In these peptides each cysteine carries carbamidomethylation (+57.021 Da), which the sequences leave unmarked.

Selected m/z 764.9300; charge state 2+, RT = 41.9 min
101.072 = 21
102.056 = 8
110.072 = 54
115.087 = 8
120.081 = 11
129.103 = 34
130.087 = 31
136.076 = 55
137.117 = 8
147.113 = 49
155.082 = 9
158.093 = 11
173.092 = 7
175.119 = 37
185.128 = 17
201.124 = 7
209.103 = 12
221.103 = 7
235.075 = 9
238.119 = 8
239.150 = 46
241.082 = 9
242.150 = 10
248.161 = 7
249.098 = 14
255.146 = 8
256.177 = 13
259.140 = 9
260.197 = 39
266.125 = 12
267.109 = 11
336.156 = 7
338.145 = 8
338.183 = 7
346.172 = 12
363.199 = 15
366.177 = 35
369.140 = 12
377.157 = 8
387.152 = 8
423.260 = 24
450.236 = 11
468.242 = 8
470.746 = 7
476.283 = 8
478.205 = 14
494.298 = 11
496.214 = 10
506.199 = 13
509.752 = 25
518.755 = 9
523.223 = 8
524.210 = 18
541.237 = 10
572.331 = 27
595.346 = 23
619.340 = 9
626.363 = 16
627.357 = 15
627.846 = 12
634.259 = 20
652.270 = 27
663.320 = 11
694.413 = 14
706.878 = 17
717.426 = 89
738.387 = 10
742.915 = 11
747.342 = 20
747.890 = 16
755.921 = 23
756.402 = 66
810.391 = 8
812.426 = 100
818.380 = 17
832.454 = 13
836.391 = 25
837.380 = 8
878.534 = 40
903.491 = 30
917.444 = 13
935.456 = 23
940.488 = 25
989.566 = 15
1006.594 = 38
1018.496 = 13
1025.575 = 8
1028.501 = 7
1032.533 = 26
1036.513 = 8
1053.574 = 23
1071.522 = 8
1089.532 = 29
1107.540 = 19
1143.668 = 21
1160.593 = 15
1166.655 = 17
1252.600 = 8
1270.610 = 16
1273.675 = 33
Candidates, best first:
1) VRLQEADQLLSTR, 99%
Formula: C64H113N21O22
Calculated monoisotopic mass: 1527.8369 Da
Error: +5.6 ppm
Bonds covered: 10 of 12
Protein: Golgin subfamily A member 5 (GOLGA5, Q8TBA6)
Position in protein: 306-318
Organism: Homo sapiens
Residues whose order the peaks leave open: V1-R2, S11-T12
Peaks accounted for:
175.119  y1 +R
363.199  y3 +ST
476.283  y4 +L
717.426  y6 +QL
832.454  y7 +D
903.491  y8 +A
1032.533  y9 +E
1160.593  y10 +Q
1273.675  y11 +L
256.177  b2 +VR
626.363  b5 +LQE
812.426  b7 +AD
940.488  b8 +Q
470.746  b8^2+
1053.574  b9 +L
1166.655  b10 +L
158.093  y1-17
259.140  y2-17
346.172  y3-17
706.878  y12-17^2+
239.150  b2-17
1025.575  a9
755.921  prec-18^2+
101.072  immonium Q
102.056  immonium E

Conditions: Organism(s): Homo sapiens. Proteins were subjected to digestion with trypsin. Ions fragmented via HCD.